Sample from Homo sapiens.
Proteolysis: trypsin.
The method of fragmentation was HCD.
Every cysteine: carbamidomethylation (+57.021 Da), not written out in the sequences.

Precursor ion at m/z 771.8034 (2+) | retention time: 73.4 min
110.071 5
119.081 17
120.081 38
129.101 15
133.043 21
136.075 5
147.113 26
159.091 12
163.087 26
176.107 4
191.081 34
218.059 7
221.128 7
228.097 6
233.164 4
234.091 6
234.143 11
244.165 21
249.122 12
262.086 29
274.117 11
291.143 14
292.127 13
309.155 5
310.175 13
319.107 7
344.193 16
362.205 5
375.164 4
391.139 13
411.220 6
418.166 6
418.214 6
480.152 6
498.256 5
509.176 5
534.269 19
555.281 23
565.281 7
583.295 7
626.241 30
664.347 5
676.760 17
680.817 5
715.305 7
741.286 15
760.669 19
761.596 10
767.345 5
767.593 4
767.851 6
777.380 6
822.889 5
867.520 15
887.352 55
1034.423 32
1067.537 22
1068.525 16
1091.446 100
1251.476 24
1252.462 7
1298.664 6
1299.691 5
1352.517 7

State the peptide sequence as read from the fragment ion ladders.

From precursor m/z 771.8034 and charge 2+, the neutral mass comes to 1541.592 Da.

y series, reading in from the C-terminus, initial value water plus a proton (19.018):
y1 147.113: +128.095 = K
y2 310.175: +163.062 = Y
y3 411.220: +101.045 = T
y4 498.256: +87.036 = S
y5 555.281: +57.025 = G
y6 715.305: +160.024 = C(+57.02)
y8 887.352: +172.047 = a mass that would fit D + G
y9 1034.423: +147.071 = F
y10 1091.446: +57.023 = G
y11 1251.476: +160.030 = C(+57.02)
y12 1352.517: +101.041 = T
The whole peptide (MH+) lies 190.08 above the last y ion, matching F with the terminal +43.01

The b ions, taken from the N-terminus, build up from a proton (1.007):
b1 191.081: +190.074 = F with the terminal +43.01
b2 292.127: +101.046 = T
b4 509.176: +217.049 = a mass that would fit C(+57.02) + G

That gives (carb)-FTCGF[gap 172.047]CGSTYK; these steps do not settle the rest.

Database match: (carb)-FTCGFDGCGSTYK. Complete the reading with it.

172.047: DG, 172.048 by calculation
Whole peptide: calculated 1541.592 Da, measured 1541.592.

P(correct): 99%
Fragment matches: y10 = 1091.446; y8 = 887.352; imm. F = 120.081; b1 = 191.081; y9 = 1034.423; y11(2+) = 626.241; internal-TC = 262.086; y1 = 147.113; a1 = 163.087; y11 = 1251.476; y5 = 555.281; imm. C(cam) = 133.043; y12(2+) = 676.760; y1-18 = 129.101; y2 = 310.175; b2 = 292.127; b2-18 = 274.117; y12 = 1352.517; internal-CG = 218.059; y6 = 715.305; internal-TCG = 319.107; y3 = 411.220; internal-CGFD = 480.152; internal-TC-28 = 234.091; imm. Y = 136.075; y4 = 498.256; b4 = 509.176